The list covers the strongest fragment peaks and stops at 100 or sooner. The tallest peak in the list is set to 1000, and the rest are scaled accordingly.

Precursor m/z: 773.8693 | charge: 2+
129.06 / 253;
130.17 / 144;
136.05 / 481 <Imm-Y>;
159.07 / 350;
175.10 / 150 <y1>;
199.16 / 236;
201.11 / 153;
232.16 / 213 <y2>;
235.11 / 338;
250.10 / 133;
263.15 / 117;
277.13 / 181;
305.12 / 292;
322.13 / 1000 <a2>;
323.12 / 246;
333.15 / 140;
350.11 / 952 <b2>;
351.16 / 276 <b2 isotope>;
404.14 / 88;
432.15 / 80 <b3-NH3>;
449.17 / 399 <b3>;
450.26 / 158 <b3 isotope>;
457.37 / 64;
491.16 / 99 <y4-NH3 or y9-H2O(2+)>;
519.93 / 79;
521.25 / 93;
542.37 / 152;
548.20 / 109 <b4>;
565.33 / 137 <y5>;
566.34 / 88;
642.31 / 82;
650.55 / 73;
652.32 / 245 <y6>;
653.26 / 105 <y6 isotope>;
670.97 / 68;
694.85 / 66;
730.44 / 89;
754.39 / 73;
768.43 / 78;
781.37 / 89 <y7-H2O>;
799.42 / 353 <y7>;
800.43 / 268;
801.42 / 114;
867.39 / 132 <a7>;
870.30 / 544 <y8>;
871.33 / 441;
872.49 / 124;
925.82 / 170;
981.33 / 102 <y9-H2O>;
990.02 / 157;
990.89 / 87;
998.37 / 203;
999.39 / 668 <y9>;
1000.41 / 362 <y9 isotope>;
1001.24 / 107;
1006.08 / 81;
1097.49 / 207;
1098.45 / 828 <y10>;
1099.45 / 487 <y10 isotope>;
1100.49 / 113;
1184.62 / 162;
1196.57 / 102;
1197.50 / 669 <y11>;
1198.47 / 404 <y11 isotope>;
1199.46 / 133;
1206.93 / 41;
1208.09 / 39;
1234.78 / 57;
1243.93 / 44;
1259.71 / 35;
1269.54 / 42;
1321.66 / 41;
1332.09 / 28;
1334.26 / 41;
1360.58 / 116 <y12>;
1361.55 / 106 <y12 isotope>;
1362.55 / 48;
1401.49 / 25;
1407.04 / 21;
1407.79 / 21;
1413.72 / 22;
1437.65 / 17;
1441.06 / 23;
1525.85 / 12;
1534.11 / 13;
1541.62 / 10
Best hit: WYVVQ[Deamidated]AFSGFEGR
Chance of being right: 0.90
Close rivals: nothing close
Theoretical neutral mass: 1545.7252 Da | Precursor error: -0.8 ppm | Share of listed intensity explained: 58% | Bond coverage: 10 of 12 | Precursor neutral mass: 1545.724 Da

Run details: Digestion: trypsin. Fragment spectra were generated by HCD and measured on Orbitrap Fusion. Low-resolution MS/MS; allow 0.5 m/z on fragment masses.